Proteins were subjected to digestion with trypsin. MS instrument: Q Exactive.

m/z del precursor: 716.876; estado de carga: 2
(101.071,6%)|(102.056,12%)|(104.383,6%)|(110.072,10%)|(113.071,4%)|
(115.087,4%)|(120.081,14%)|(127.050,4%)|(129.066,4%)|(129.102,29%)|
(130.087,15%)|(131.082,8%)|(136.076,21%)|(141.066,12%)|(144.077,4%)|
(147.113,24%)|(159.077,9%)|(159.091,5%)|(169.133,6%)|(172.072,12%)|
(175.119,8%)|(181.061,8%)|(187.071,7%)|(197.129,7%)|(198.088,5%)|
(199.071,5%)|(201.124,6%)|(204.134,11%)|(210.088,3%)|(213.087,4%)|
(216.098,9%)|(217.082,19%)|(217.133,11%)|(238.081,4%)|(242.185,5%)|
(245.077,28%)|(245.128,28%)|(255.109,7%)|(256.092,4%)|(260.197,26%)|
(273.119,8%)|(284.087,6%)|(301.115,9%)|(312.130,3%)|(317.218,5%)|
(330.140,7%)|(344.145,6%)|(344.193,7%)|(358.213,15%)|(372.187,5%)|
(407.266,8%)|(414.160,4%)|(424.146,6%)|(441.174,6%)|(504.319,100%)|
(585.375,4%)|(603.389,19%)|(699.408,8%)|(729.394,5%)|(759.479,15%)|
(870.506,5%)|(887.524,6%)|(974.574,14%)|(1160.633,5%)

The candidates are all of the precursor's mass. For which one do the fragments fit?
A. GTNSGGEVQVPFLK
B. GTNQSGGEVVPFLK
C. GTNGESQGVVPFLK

Best fit: C

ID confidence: 99%
Identified fragments: 504.319 = y4, 129.102 = y1-H2O, 245.128 = a3, 260.197 = y2, 147.113 = y1, 603.389 = y5, 217.082 = internal ES, 130.087 = y1-NH3, 759.479 = y7, 358.213 = internal PFL, 974.574 = y9, 120.081 = immonium F, 141.066 = b2-H2O, 172.072 = internal NG, 102.056 = immonium E, 159.077 = b2, 301.115 = internal NGE, 216.098 = internal TN, 407.266 = y3, 273.119 = b3, 131.082 = a2, 197.129 = internal VP, 255.109 = b3-H2O, 187.071 = internal GE, 330.140 = b4, 101.071 = immonium Q, 169.133 = internal VP-CO, 441.174 = b5-H2O, 372.187 = internal SQGV, 870.506 = y8-NH3, 199.071 = internal ES-H2O, 1160.633 = y11, 242.185 = y2-H2O, 198.088 = internal TN-H2O, 144.077 = internal NG-CO, 256.092 = b3-NH3, 312.130 = b4-H2O